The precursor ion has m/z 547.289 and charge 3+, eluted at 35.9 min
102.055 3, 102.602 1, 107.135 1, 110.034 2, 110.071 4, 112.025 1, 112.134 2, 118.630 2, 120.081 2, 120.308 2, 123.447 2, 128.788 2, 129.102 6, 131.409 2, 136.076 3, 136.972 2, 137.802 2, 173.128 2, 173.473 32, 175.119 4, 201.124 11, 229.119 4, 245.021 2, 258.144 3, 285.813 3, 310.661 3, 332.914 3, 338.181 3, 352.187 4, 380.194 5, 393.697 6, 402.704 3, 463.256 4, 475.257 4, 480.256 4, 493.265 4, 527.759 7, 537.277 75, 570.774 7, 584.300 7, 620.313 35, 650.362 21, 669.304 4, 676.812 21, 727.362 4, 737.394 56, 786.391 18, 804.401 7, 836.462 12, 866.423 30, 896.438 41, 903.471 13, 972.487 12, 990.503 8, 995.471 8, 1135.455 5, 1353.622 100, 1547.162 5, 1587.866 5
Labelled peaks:
537.277 → y5
737.394 → y7
620.313 → b5
650.362 → y6
786.391 → b7-H2O
903.471 → b8
836.462 → y8
972.487 → b9-H2O
201.124 → int(SL)
990.503 → b9
804.401 → b7
393.697 → b7-H2O++
480.256 → y4
175.119 → y1
402.704 → b7++
338.181 → y2
258.144 → int(SLG)
136.076 → imm(Y)
310.661 → b5++
173.128 → int(SL-CO)
Best candidate: TYRAQPSVSLGAAYR (confidence 99%)
Elemental formula: C72H114N22O22 | Intensity explained: 47% | Bonds covered: 8 of 14 | Organism: Homo sapiens | Residues whose order the peaks leave open: T1-Q5, P6-S7

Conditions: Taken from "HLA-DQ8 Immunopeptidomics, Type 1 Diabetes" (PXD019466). Organism: Homo sapiens. Sample conditions: material: B lymphoblastoid cells (EBV-transformed), HLA-DQ8 immunopurified peptides; extract: anti-HLA-DQ immunoaffinity, acid elution. The spectra come from peptides that were not subjected to protease digestion. The spectra were recorded on Orbitrap Fusion.